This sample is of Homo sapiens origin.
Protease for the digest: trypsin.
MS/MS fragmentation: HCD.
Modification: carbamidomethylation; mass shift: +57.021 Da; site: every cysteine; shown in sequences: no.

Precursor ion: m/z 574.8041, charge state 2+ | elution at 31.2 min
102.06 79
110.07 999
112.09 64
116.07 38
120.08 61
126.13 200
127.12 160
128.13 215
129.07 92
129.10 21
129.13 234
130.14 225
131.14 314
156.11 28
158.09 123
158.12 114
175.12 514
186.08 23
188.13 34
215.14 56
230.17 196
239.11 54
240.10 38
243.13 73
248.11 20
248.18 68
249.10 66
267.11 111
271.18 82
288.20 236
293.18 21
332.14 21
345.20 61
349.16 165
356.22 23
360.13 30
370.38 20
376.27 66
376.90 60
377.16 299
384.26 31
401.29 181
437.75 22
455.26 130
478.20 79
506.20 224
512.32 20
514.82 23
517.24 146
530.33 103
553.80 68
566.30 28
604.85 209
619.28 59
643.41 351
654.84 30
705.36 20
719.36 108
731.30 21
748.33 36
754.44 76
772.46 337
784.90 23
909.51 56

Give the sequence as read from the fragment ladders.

Precursor m/z = 574.8041, charge = 2+, neutral mass = 1147.594 Da.

In the y series, reading runs from the C-terminus and begins at water plus a proton (19.018):
y1 175.12: +156.10 = R
y2 288.20: +113.08 = L/I
y3 401.29: +113.09 = L/I
y4 530.33: +129.04 = E
y5 643.41: +113.08 = L/I
y6 772.46: +129.05 = E
y7 909.51: +137.05 = H
From the final y ion to the full peptide (MH+): 239.09 = unidentified residues

b ions read from the N-terminal end; the starting point is a proton (1.007):
b(n) 240.10: +239.09 = unidentified residues
b(n) 377.16: +137.06 = H
b(n) 506.20: +129.04 = E
b(n) 619.28: +113.08 = L/I
b(n) 748.33: +129.05 = E
The last b ion falls 382.26 short of MH+ minus water, which corresponds to unidentified residues

Reading, N- to C-terminus: [239.09]HELELLR (unresolved stretches are given as masses). I and L are not distinguished.

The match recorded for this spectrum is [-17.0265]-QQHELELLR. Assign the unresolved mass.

239.09 Da is [-17.0265]-QQ, whose residues add up to 239.091.
The peptide's calculated mass is 1147.599 Da.

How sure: 99%
Matched peaks: 102.06: E immonium, 110.07: H immonium, 112.09: R-NH3 immonium, 158.09: y1-NH3, 175.12: y1, 215.14: int. EL-CO, 239.11: int. HE-CO, 240.10: b2, 243.13: int. EL, 249.10: int. HE-H2O, 267.11: int. HE, 271.18: y2-NH3, 288.20: y2, 349.16: a3, 356.22: int. LEL, 360.13: b3-NH3, 377.16: b3, 384.26: y3-NH3, 401.29: y3, 455.26: y7++, 478.20: a4, 506.20: b4, 512.32: y4-H2O, 530.33: y4, 566.30: precursor-NH3++, 619.28: b5, 643.41: y5, 731.30: b6-NH3, 748.33: b6, 754.44: y6-H2O, 772.46: y6, 909.51: y7